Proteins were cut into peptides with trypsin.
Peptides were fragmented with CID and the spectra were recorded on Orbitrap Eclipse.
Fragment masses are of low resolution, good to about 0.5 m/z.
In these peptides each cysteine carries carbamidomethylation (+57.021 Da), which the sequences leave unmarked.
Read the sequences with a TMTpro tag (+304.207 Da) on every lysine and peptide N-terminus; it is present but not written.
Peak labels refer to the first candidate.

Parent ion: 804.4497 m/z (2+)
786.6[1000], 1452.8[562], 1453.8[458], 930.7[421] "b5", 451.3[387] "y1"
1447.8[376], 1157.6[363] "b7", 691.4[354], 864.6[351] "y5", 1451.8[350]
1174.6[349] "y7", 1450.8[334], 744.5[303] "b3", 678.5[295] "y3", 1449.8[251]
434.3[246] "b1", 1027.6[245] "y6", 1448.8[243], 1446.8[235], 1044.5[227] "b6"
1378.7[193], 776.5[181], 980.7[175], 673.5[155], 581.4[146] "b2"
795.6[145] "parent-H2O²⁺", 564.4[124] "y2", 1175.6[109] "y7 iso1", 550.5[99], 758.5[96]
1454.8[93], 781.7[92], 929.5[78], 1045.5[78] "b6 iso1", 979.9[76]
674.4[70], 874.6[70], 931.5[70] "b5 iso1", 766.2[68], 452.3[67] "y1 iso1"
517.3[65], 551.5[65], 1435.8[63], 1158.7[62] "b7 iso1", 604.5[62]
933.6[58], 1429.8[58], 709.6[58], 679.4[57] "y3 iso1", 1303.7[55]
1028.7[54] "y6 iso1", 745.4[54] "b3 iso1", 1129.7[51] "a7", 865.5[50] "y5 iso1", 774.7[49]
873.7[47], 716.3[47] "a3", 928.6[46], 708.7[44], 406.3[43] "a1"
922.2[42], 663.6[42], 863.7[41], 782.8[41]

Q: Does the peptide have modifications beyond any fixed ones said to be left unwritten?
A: None to report.

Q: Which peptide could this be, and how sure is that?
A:
- EFYGENIK (confidence 0.99)

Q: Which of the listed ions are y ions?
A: y1, y2, y3, y5, y6 and y7.